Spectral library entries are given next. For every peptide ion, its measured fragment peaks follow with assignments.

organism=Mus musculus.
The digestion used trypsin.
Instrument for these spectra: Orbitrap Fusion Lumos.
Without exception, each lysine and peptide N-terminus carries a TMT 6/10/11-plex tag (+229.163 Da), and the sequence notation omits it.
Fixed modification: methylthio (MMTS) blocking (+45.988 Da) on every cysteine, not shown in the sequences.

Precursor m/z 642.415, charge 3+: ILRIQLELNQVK
102.05, 96 = imm E
110.07, 161
120.08, 376
123.08, 112
178.32, 471
197.13, 94
230.17, 906 = cleaved tag
248.18, 120
329.24, 116
343.25, 138 = b1
360.17, 89
376.28, 999 = y1
427.29, 88 = b5^2
431.20, 131
442.32, 86
473.33, 85
475.34, 360 = y2
489.36, 243
513.36, 121
528.29, 227
528.83, 105
534.36, 107
548.36, 360 = b7^2
553.34, 237
561.85, 100
563.83, 87
577.83, 136
578.86, 131
592.86, 227
595.41, 149 = b3-NH3
603.37, 98
603.40, 137 = y3
603.87, 99
604.90, 130 = b8^2
613.38, 198
617.37, 469
617.87, 576
628.35, 217
636.74, 418 = prec-NH3^3
661.92, 229 = b9^2
664.01, 115
668.89, 130
670.44, 109
677.40, 126
690.90, 208
691.40, 325
696.67, 83
708.50, 104 = b4-NH3
711.95, 125
717.45, 268 = y4
725.95, 338 = b10^2
740.04, 87
772.70, 83
775.49, 98 = b11^2
792.00, 82 = y11^2
830.53, 128 = y5
836.56, 169 = b5-NH3
848.54, 101
876.54, 90
877.55, 130
884.06, 318
884.56, 765
1078.68, 111 = b7-NH3
1095.71, 134 = b7
P(correct): 99%

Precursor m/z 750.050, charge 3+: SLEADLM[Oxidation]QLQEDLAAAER
101.07, 85 = imm Q
102.05, 92 = imm E
120.08, 388
123.08, 76
136.08, 85
175.12, 138 = y1
178.32, 336
197.13, 68
201.12, 144
213.09, 99
230.17, 402 = cleaved tag
240.13, 78
244.09, 57
245.08, 79
263.10, 54
276.10, 63
326.17, 59
341.18, 134
348.22, 72
375.20, 79 = y3
376.28, 372
397.75, 119
429.74, 72
430.29, 244 = b2
439.27, 204
446.24, 91 = y4
447.31, 70
448.28, 126
467.78, 269
473.33, 55
477.32, 68
490.32, 68
492.74, 50 = y9-H2O^2
503.26, 80
505.32, 136
517.27, 152 = y5
535.29, 61
559.33, 197 = b3
562.34, 68
574.30, 172
575.11, 79
576.84, 129
615.33, 55
630.36, 288 = b4
690.40, 59
695.43, 345
745.39, 999 = b5
784.44, 128
794.50, 265
858.48, 482 = b6
874.43, 260 = y8
895.55, 70
898.48, 61
941.51, 70 = b7-CH4SO
952.57, 106
983.51, 59
984.48, 69 = y9-H2O
985.46, 119 = y9-NH3
1002.48, 304 = y9
1005.51, 154 = b7
1051.63, 57
1115.57, 128 = y10
1133.57, 68 = b8
1134.67, 57
P(correct): 99%

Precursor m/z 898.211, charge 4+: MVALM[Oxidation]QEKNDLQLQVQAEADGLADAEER
101.07, 113 = imm Q
175.12, 188 = y1
178.32, 283
183.08, 63 = int. AE-H2O
183.11, 64
201.09, 80 = int. AE
228.13, 145 = int. QV
230.17, 171 = cleaved tag
242.15, 212 = int. LQ
304.16, 280 = y2
361.21, 105 = b1
376.28, 77
396.22, 153
460.28, 155 = b2
504.24, 515 = y4
531.32, 250 = b3
545.63, 138
587.33, 65 = int. KND
619.27, 228 = y5
644.40, 413 = b4
663.70, 109
690.31, 419 = y6
703.40, 165 = b8^2
739.75, 67
760.42, 74 = b9^2
760.92, 76 = b9^2 iso1
785.94, 306
791.44, 170 = b5
791.76, 93
803.39, 108 = y7
817.94, 448 = b10^2
818.44, 512 = b10^2 iso1
828.48, 80
842.48, 126
860.41, 761 = y8
874.48, 389 = b11^2
893.01, 68
906.51, 324
924.51, 79
925.01, 108
938.51, 653 = b12^2
939.01, 999 = b12^2 iso1
963.05, 113
963.55, 148
972.06, 79
975.44, 404 = y9
995.05, 228 = b13^2
995.55, 410 = b13^2 iso1
1004.06, 90
1027.08, 149
1027.58, 234
1045.58, 74
1046.47, 357 = y10
1051.07, 76
1059.08, 256 = b14^2
1059.58, 396 = b14^2 iso1
1077.11, 67
1109.11, 150
1157.51, 65 = y11-H2O
1175.52, 268 = y11
1246.55, 263 = y12
1357.59, 102 = y13-NH3
1374.61, 113 = y13
1375.62, 114 = y13 iso1
P(correct): 99%